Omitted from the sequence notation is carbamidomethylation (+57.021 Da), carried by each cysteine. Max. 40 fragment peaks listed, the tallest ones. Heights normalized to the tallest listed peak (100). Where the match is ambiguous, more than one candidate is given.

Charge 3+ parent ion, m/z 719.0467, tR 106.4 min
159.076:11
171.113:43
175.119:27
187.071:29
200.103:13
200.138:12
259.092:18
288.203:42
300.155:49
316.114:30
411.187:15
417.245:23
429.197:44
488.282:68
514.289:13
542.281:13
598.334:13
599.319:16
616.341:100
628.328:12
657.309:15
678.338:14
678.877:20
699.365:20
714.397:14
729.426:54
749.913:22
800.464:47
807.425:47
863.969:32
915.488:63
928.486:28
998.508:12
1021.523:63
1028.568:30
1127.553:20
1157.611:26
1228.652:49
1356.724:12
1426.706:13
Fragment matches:
ion	m/z
y1	175.119
y2	288.203
y3	417.245
y4	488.282
y5	616.341
y6	729.426
y7	800.464
y8	915.488
y9	1028.568
y10	1157.611
y11	1228.652
y12^2	678.877
y13^2	714.397
y14^2	749.913
y15^2	807.425
y16^2	863.969
y17^2	928.486
y19^2	1021.523
b2	171.113
b3	300.155
b4	429.197
b5	542.281
b6	657.309
b10	998.508
b11	1127.553
b13^2	678.338
b14	1426.706
y5-18	598.334
y5-17	599.319
b4-18	411.187
a5	514.289
GE-28 internal	159.076
GE internal	187.071
QA internal	200.103
AK internal	200.138
EE internal	259.092
GEE internal	316.114
Rank 1: LGEELDAAKAELDALQAEIR (0.99)
PTMs: none
Chemical formula: C92H155N25O34
Monoisotopic mass: 2154.1168 Da
Mass error: +0.7 ppm
Intensity explained: 96%
Source protein: Serine--tRNA ligase (serS, P0A8L3)
Location: 78-97
Measured neutral mass: 2154.118 Da

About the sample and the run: This one is from Escherichia coli. Recorded for this sample: strain: K-12; material: cell pellet; medium: M9 minimal medium with glucose. Proteolytic enzyme: trypsin. Measured on Q Exactive Plus (HCD).